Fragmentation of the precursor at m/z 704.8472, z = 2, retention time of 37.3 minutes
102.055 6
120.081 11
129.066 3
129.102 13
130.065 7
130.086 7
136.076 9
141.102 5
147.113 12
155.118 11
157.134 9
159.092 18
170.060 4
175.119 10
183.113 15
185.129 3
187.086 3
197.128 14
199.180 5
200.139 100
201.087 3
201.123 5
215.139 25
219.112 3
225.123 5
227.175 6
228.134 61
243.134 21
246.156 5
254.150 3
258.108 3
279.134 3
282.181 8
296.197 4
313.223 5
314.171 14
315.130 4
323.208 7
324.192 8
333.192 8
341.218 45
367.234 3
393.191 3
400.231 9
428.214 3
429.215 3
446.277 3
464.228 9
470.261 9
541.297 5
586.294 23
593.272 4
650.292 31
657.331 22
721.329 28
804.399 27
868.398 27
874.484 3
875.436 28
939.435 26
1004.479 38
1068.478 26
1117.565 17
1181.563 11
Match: NLLEAFAGESMAR
ID confidence: 99%
PTMs: none; Molecular formula: C60H97N17O20S; Mass error: -1.3 ppm; Share of listed intensity explained: 60%; Protein: Rubrerythrin (rbr, F4LSG1); Protein positions: 12-24; Precursor neutral mass: 1407.680 Da
Interpreted peaks: 102.06 = immonium E, 120.08 = immonium F, 129.07 = int. AG, 175.12 = y1, 199.18 = int. LL-CO, 200.14 = a2, 201.09 = int. EA, 215.14 = int. LE-CO, 219.11 = int. AF, 225.12 = int. LE-H2O, 227.18 = int. LL, 228.13 = b2, 243.13 = int. LE, 246.16 = y2, 258.11 = int. AGE, 313.22 = a3, 314.17 = int. LEA, 323.21 = b3-H2O, 324.19 = b3-NH3, 341.22 = b3, 464.23 = y4, 470.26 = b4, 541.30 = b5, 593.27 = y5, 650.29 = y6, 721.33 = y7, 868.40 = y8, 939.44 = y9, 1068.48 = y10, 1181.56 = y11

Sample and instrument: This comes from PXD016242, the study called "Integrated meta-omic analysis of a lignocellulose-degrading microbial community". Conditions of this sample: organism: SEM1b microbial consortium (Ruminiclostridium thermocellum, Coprothermobacter proteolyticus, Methanothermobacter thermautotrophicus and others); material: cells from culture; medium: spruce cellulose medium; time: 13 h. Protein digestion was performed with trypsin. Precursors were fragmented using HCD; instrument: Q Exactive.